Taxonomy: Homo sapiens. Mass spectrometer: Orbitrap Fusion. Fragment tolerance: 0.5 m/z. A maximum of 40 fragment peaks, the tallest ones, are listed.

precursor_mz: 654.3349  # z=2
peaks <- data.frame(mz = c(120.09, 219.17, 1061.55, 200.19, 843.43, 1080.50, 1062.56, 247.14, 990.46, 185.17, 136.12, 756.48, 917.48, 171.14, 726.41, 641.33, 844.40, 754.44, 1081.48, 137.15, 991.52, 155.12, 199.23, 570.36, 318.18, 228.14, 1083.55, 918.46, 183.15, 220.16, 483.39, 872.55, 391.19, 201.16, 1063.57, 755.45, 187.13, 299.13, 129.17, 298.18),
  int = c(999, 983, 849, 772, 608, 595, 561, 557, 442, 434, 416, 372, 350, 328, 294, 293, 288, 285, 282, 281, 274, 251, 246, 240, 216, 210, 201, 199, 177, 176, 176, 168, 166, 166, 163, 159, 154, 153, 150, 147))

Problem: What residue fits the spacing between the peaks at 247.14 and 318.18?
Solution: The gap amounts to 71.04; the matching residue is alanine (A) at residue mass 71.04.

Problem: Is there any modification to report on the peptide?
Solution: Yes, list a heavy SILAC label on R12.

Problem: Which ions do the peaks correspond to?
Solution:
- 185.17: y1 +R[Label:13C(6)15N(4)]
- 298.18: y2 +L
- 570.36: y5 +GQS
- 756.48: y7 +GE
- 843.43: y8 +S
- 990.46: y9 +F
- 1061.55: y10 +A
- 247.14: b2 +FV
- 318.18: b3 +A
- 219.17: a2
- 844.40: y8 isotope
- 991.52: y9 isotope
- 1062.56: y10 isotope

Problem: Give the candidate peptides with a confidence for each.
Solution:
- FVAFSGEGQSLR[Label:13C(6)15N(4)]	firm

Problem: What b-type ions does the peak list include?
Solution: b2 and b3.